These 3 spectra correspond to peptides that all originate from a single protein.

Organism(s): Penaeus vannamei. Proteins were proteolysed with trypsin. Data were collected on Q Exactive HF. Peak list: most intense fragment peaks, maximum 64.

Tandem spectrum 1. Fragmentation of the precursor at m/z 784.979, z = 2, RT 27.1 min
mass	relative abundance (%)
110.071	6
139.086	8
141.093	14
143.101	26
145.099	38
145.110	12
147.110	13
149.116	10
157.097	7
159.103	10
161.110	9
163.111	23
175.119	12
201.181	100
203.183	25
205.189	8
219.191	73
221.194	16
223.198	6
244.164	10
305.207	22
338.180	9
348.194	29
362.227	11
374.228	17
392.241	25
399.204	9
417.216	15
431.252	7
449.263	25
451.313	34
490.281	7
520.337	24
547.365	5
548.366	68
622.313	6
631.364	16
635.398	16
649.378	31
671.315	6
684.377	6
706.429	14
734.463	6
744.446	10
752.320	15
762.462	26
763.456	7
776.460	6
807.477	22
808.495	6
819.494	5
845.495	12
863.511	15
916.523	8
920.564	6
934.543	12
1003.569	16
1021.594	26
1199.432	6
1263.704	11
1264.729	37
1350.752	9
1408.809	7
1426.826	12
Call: (itraq8)-SGVTITASPK(itraq8)
Estimated confidence: 0.99
Assignments: {"451.313": "y1+", "548.366": "y2+", "635.398": "y3+", "706.429": "y4+", "807.477": "y5+", "920.564": "y6+", "392.241": "b1+", "449.263": "b2+", "649.378": "b4+", "762.462": "b5+", "863.511": "b6+", "934.543": "b7+", "431.252": "b2-H2O+", "631.364": "b4-H2O+", "744.446": "b5-H2O+", "845.495": "b6-H2O+", "916.523": "b7-H2O+", "1003.569": "b8-H2O+", "520.337": "a3+", "734.463": "a5+", "776.460": "prec-NH3++", "305.207": "whole tag"}

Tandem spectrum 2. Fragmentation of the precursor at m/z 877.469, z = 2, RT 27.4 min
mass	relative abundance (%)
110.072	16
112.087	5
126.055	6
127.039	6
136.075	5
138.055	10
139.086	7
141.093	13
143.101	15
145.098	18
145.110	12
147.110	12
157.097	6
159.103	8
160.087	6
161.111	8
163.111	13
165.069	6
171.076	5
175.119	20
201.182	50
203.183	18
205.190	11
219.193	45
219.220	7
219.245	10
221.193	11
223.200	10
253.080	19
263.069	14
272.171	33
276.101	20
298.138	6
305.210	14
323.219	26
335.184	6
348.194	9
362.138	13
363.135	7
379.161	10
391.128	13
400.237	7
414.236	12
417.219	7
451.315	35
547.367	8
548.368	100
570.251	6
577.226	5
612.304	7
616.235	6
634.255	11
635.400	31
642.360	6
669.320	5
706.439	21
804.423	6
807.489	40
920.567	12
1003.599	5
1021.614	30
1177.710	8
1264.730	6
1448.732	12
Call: VDM(ox)QSGVTITASPK(itraq8)
Estimated confidence: 0.99
Assignments: {"451.315": "y1+", "548.368": "y2+", "635.400": "y3+", "706.439": "y4+", "807.489": "y5+", "920.567": "y6+", "1021.614": "y7+", "1177.710": "y9+", "1264.730": "y10+", "362.138": "b3+", "577.226": "b5+", "634.255": "b6+", "1003.599": "y7-H2O+", "298.138": "b3-CH4SO+", "570.251": "b6-CH4SO+", "616.235": "b6-H2O+", "669.320": "b7-CH4SO+", "391.128": "int(DM(ox)Q)", "305.210": "whole tag"}

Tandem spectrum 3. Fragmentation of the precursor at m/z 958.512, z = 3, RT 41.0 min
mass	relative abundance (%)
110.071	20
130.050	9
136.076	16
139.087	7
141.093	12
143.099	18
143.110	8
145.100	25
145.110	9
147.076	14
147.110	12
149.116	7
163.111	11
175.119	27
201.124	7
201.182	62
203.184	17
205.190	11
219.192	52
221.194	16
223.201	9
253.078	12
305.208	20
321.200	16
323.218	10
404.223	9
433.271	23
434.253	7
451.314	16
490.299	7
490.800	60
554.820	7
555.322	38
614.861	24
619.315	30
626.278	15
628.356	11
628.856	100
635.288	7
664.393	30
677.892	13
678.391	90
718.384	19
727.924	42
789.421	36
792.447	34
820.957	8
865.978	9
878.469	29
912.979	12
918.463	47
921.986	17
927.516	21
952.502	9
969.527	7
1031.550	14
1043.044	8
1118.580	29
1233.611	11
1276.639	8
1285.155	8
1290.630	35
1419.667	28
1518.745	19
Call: (itraq8)-QK(itraq8)DEFVVEGN(deam)SIEAVSQSAAR
Estimated confidence: 0.99
Assignments: {"175.119": "y1+", "404.223": "y4+", "619.315": "y6+", "718.384": "y7+", "789.421": "y8+", "918.463": "y9+", "1031.550": "y10+", "1118.580": "y11+", "1233.611": "y12+", "1290.630": "y13+", "1419.667": "y14+", "1518.745": "y15+", "433.271": "b1+", "490.800": "b3++", "555.322": "b4++", "628.856": "b5++", "678.391": "b6++", "727.924": "b7++", "792.447": "b8++", "820.957": "b9++", "878.469": "b10++", "921.986": "b11++", "1043.044": "b13++", "912.979": "b11-H2O++", "969.527": "b12-H2O++", "952.502": "prec-H2O+++", "201.124": "int(SI)"}

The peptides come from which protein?
Large ribosomal subunit protein uL6 (C7M84_012388, A0A3R7M1R2).

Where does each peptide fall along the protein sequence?
VDMQSGVTITASPK (127-140), SGVTITASPK (131-140), QKDEFVVEGNSIEAVSQSAAR (141-161).

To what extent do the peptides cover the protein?
Out of 192 residues, 35; that is 18%.